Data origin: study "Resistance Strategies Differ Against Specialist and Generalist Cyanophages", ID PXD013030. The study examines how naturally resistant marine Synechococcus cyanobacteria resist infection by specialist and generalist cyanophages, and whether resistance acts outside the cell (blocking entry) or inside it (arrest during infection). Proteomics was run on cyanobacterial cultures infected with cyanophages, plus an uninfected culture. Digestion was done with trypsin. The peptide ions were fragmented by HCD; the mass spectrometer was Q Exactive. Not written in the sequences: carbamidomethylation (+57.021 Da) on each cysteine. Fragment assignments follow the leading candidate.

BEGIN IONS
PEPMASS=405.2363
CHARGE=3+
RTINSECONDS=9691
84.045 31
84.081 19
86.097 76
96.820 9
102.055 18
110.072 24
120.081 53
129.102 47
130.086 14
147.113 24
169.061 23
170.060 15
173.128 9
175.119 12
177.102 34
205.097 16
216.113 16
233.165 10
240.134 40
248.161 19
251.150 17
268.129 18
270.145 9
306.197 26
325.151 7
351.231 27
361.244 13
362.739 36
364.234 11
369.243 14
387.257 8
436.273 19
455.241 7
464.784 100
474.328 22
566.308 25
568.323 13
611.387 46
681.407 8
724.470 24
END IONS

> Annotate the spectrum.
{"y1 +K": 147.113, "y2 +T": 248.161, "y3 +L": 361.244, "y4 +L": 474.328, "y5 +H": 611.387, "y5^2": 306.197, "y6 +I": 724.470, "y6^2": 362.739, "y7^2 +F": 436.273, "y8^2 +G": 464.784, "y1-H2O": 129.102, "y1-NH3": 130.086, "b2-H2O": 169.061, "b3-H2O": 268.129, "b4-H2O": 325.151, "a1": 102.055, "int GF-CO": 177.102, "int GF": 205.097, "int IH": 251.150, "int IHL": 364.234, "int GFIH": 455.241, "immonium E-H2O": 84.045, "immonium K-NH3": 84.081, "immonium L/I": 86.097, "immonium H": 110.072, "immonium F": 120.081}

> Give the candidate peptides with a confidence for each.
EGVGFIHLLTK (almost certain, 99%)